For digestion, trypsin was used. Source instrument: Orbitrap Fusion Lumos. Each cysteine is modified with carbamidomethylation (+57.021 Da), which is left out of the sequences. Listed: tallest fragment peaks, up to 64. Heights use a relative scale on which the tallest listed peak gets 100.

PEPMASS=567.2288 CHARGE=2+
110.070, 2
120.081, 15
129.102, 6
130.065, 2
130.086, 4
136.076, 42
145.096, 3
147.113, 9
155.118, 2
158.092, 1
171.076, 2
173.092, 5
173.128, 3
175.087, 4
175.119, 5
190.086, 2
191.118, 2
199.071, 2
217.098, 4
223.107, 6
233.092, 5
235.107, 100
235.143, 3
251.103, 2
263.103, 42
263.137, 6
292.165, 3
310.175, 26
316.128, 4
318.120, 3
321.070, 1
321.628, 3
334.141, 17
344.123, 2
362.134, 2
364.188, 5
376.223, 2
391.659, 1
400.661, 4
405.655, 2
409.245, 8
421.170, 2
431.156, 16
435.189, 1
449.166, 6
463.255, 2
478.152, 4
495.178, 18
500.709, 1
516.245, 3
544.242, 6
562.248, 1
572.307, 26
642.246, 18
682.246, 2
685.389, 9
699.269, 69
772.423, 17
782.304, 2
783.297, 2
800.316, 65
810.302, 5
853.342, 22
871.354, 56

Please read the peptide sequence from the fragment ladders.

Precursor (2+) at m/z 567.2288: neutral mass 1132.443 Da.

y series from the C-terminal end, starting value H2O + H+ (19.018):
y1 175.119: +156.101 = R
y3 495.178: +320.059 = possibly C(+57.02) + C(+57.02)
y4 642.246: +147.068 = F
y5 699.269: +57.023 = G
y6 800.316: +101.047 = T
y7 871.354: +71.038 = A
From the final y ion to the full peptide (MH+): 262.10 = a gap that may be D + F, or M + M (this step gives no order)

b ladder as read from the N-terminus, with a proton (1.007) as the base:
b2 263.103: +262.096 = a gap that may be D + F, or M + M (this step gives no order)
b3 334.141: +71.038 = A
b4 435.189: +101.048 = T

Partial sequence: <gap 262.096>ATGF<gap 320.059>R.

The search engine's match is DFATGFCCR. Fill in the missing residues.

262.096 Da is DF, whose residues add up to 262.095.
320.059 Da is C(cam)C(cam), whose residues add up to 320.061.
Its calculated mass is 1132.443 Da, and the precursor gives 1132.443.

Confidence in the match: very strong
Peak labels: 120.08 -> Imm-F | 145.10 -> internal AT-CO | 158.09 -> y1-NH3 | 173.09 -> internal AT | 175.12 -> y1 | 235.11 -> a2 | 263.10 -> b2 | 316.13 -> b3-H2O | 318.12 -> y2-NH3 | 321.07 -> internal CC | 321.63 -> y4 2+ | 334.14 -> b3 | 391.66 -> y6-H2O 2+ | 400.66 -> y6 2+ | 435.19 -> b4 | 478.15 -> y3-NH3 | 495.18 -> y3 | 500.71 -> y8-H2O 2+ | 642.25 -> y4 | 682.25 -> y5-NH3 | 699.27 -> y5 | 782.30 -> y6-H2O | 783.30 -> y6-NH3 | 800.32 -> y6 | 853.34 -> y7-H2O | 871.35 -> y7